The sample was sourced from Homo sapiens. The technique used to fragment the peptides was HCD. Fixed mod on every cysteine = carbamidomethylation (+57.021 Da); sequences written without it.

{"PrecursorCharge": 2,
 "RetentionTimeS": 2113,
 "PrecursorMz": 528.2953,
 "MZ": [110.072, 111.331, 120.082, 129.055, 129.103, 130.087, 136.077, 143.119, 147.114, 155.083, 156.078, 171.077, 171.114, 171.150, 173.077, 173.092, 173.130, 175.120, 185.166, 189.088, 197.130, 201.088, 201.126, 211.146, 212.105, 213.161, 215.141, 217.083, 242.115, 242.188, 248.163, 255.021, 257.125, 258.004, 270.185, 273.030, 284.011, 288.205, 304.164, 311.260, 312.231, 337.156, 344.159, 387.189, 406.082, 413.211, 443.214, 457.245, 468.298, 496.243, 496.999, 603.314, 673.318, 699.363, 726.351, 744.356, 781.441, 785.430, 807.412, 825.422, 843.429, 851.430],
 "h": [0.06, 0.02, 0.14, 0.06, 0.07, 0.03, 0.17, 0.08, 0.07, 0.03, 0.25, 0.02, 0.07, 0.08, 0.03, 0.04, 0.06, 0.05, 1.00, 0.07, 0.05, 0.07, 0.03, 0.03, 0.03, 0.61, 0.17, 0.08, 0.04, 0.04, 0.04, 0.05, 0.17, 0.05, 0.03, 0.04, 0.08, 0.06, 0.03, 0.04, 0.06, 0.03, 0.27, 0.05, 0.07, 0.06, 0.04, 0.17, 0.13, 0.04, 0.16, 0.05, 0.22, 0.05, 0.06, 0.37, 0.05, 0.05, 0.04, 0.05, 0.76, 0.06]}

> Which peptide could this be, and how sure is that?
LVVATDISTH, confident, 99%

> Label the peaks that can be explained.
H immonium (110.072); int(VA-28) (143.119); int(AT-18) (155.083); y1 (156.078); int(ST-18) (171.077); int(VA) (171.114); int(AT) (173.092); int(IS-28) (173.130); a2 (185.166); int(ST) (189.088); int(IS) (201.126); b2 (213.161); int(TD) (217.083); y2 (257.125); int(VVA) (270.185); b3 (312.231); y3 (344.159); int(VATD) (387.189); y8-18^2 (413.211); y4 (457.245); y6 (673.318); y7-18 (726.351); y7 (744.356); b8-18 (781.441); y8-18 (825.422); y8 (843.429)

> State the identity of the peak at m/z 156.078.
Identity of m/z 156.078: y1 - the last residue (H), charge 1+.